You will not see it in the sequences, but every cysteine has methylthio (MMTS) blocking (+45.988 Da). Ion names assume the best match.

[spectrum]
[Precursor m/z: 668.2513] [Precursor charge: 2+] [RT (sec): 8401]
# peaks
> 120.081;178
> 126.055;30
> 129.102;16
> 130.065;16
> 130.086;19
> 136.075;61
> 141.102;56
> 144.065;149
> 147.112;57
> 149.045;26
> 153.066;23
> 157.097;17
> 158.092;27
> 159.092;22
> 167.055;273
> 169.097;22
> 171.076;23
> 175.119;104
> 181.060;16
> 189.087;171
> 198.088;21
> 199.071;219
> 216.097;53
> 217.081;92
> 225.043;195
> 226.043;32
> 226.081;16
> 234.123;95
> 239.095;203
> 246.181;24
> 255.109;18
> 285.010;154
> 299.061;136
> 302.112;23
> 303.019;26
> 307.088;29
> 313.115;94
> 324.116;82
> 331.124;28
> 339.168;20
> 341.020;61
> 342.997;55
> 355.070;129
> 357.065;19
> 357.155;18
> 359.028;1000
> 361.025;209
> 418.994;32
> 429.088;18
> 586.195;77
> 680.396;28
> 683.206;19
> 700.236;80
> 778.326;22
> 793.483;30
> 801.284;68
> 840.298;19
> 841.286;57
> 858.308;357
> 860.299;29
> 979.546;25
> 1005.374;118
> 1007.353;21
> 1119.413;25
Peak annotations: 175.119 (y1), 324.116 (y2), 586.195 (y4), 700.236 (y5), 801.284 (y6), 858.308 (y7), 1005.374 (y8), 1119.413 (y9), 217.081 (b2), 331.124 (b3), 158.092 (y1-NH3), 307.088 (y2-NH3), 683.206 (y5-NH3), 840.298 (y7-H2O), 841.286 (y7-NH3), 199.071 (b2-H2O), 313.115 (b3-H2O), 189.087 (a2), 120.081 (F immonium)
Possible identities: {"DTNFGTNCICR": "firm, 99%"}
Mods: only the fixed ones
Theoretical neutral mass: 1334.4876 Da
Intensity explained: 34%
Bonds covered: 8 of 10
Precursor neutral mass: 1334.488 Da

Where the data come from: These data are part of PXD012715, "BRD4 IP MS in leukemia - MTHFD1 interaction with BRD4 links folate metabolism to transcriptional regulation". The sample material stems from Homo sapiens. Recorded for this sample: strain: MV4-11; material: nuclear extract of leukemia cells; treatment: anti-BRD4 pull-down; extract: BRD4 immunopurification, on-bead digest. Digestion: trypsin. How were the spectra acquired? On Q Exactive, using HCD.